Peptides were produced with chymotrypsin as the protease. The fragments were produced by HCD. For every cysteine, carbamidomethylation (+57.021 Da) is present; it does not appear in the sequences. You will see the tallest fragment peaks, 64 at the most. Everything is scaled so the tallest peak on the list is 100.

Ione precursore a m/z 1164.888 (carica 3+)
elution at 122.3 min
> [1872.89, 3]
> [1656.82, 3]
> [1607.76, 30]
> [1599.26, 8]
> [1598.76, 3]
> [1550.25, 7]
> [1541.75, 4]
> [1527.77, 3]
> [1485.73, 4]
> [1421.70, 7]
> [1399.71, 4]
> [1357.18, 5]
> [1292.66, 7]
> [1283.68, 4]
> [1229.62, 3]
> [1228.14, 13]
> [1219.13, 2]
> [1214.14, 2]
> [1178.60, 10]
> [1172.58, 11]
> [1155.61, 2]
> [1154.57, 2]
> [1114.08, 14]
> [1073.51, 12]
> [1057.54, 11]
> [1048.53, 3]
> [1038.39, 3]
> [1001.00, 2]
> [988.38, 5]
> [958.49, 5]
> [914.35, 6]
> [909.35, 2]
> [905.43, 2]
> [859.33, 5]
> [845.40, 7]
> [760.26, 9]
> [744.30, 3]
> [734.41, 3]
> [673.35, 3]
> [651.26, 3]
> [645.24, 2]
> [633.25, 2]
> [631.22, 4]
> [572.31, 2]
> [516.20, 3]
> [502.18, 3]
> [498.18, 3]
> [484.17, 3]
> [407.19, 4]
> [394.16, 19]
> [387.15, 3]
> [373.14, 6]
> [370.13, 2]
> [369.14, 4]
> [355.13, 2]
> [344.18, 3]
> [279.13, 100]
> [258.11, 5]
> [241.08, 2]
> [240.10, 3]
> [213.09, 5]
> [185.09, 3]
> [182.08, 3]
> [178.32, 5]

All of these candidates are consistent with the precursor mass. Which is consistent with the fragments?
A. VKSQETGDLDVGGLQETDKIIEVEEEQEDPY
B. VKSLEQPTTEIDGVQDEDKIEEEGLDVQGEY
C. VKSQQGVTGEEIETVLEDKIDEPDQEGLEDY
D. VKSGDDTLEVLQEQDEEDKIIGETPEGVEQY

Candidate A. Matches (b and y ions) = 27 for A, 1 for B, 2 for C and 1 for D.

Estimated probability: 99%
Fragment ions: 182.08: y(1) | 185.09: internal DP-CO | 213.09: internal DP | 240.10: internal QE-H2O | 258.11: internal QE | 279.13: y(2) | 355.13: internal QED-H2O | 369.14: internal EEQ-H2O | 373.14: internal QED | 387.15: internal EEQ | 394.16: y(3) | 502.18: internal EQED | 516.20: internal EEEQ | 572.31: b(5) | 633.25: y(5)-H2O | 651.26: y(5) | 673.35: b(6) | 845.40: b(8) | 909.35: y(7) | 958.49: b(9) | 1001.00: b(19)^2 | 1038.39: y(8) | 1048.53: b(20)-H2O^2 | 1057.54: b(20)^2 | 1073.51: b(10) | 1114.08: b(21)^2 | 1154.57: b(11)-H2O | 1172.58: b(11) | 1178.60: b(22)^2 | 1219.13: b(23)-H2O^2 | 1228.14: b(23)^2 | 1292.66: b(24)^2 | 1357.18: b(25)^2 | 1399.71: b(14) | 1421.70: b(26)^2 | 1485.73: b(27)^2 | 1527.77: b(15) | 1541.75: b(28)-NH3^2 | 1550.25: b(28)^2 | 1598.76: b(29)-H2O^2 | 1599.26: b(29)-NH3^2 | 1607.76: b(29)^2 | 1656.82: b(16) | 1872.89: b(18)